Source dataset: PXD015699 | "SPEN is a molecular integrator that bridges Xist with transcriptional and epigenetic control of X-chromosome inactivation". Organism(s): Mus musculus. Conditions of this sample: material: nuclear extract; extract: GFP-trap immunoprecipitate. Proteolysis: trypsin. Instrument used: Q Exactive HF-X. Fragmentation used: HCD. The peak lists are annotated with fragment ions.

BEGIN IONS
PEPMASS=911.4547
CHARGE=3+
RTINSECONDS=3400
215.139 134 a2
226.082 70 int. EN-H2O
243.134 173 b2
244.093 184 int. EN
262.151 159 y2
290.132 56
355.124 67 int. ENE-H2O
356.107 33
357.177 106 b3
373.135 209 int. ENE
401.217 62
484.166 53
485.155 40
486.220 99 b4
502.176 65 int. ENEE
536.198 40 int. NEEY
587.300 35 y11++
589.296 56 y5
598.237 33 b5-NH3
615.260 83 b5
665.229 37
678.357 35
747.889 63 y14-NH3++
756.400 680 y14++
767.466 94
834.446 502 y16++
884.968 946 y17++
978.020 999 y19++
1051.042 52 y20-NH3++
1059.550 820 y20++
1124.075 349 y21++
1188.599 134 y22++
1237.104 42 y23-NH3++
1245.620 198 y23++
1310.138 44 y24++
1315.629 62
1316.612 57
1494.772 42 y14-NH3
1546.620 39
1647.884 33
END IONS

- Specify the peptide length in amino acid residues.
  Peptide length = 25 residues.

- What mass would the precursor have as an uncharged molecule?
  By the relation M = (m/z − 1.00728) × 3, M is 2731.342 Da.

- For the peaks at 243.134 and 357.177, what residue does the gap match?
  The spacing of 114.043 matches asparagine (N), whose residue mass is 114.043.

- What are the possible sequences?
  IENEEYSVTGVPQLTGGNRVPTESR, probability 0.99